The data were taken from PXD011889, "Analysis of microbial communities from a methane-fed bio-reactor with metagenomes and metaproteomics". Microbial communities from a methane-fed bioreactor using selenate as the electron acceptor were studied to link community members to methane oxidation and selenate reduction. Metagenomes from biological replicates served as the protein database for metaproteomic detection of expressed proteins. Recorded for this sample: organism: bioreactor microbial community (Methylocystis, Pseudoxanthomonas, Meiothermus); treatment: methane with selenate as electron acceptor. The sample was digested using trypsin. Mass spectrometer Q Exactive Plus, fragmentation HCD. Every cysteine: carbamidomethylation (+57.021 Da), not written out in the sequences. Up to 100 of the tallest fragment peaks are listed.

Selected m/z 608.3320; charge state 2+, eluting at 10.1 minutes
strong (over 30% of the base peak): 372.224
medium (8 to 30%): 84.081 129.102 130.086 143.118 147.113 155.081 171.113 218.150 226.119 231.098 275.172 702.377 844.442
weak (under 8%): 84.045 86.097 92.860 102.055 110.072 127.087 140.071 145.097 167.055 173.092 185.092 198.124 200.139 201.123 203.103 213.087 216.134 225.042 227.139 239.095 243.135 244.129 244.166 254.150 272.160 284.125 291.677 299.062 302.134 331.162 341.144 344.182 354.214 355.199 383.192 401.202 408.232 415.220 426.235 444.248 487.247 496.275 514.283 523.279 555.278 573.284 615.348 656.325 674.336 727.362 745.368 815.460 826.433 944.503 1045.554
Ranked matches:
  VATELSKDPGAK [high]
Formula: C52H90N14O19
Calculated mass: 1214.6507 Da
Share of listed intensity explained: 90%
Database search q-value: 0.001
Neutral mass: 1214.649 Da
Order not shown by the fragments: V1-A2
Assignments: y1 = 147.11, y2 = 218.15, y3 = 275.17, y4 = 372.22, y5 = 487.25, y6 = 615.35, y7 = 702.38, y8 = 815.46, y8^2+ = 408.23, y9 = 944.50, y10 = 1045.55, y10^2+ = 523.28, b2 = 171.11, b3 = 272.16, b4 = 401.20, b5 = 514.28, b8 = 844.44, y1-H2O = 129.10, y1-NH3 = 130.09, y2-H2O = 200.14, y2-NH3 = 201.12, y4-H2O = 354.21, y4-NH3 = 355.20, b3-H2O = 254.15, b4-H2O = 383.19, b5-H2O = 496.28, b8-H2O = 826.43, a2 = 143.12, a3 = 244.17, int PG-CO = 127.09, int AT-CO = 145.10, int PG = 155.08, int AT = 173.09, int DP-CO = 185.09, int SK-H2O = 198.12, int TE-CO = 203.10, int DP = 213.09, int SK = 216.13, int PGA = 226.12, int TE = 231.10, int EL = 243.14, int KD = 244.13, int ATE-H2O = 284.13, int ATE = 302.13, int SKD = 331.16, int DPGA = 341.14, int TEL = 344.18, int ATEL = 415.22, int LSKD = 444.25, imm(E-H2O) = 84.05, imm(K-NH3) = 84.08, imm(L/I) = 86.10, imm(E) = 102.06